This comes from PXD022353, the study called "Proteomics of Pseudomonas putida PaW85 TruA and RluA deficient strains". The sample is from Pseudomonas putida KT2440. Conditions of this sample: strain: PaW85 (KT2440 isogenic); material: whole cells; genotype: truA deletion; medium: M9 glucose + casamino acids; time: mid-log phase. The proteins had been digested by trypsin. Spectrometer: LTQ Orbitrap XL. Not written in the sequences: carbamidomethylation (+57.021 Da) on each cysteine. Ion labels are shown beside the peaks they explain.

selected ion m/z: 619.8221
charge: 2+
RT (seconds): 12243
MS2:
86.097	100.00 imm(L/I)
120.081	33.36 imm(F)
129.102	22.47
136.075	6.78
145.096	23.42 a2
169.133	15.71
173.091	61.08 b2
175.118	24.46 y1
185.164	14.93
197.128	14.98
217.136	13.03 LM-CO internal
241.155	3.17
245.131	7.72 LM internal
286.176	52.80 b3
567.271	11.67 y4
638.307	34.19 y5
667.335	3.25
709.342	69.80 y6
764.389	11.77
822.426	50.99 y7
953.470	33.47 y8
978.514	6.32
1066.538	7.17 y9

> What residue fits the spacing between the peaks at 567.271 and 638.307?
The separation is 71.036, consistent with alanine (A) at residue mass 71.037.

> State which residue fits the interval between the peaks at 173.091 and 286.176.
Subtraction gives 113.085, which matches the residue mass of leucine or isoleucine (L/I) (113.084).

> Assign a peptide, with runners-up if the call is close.
TALMLAAMFNR
P(correct): 99%
Other possibilities: n/a

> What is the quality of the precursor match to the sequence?
Using the theoretical m/z of 619.8228, one obtains an error of -1.2 ppm.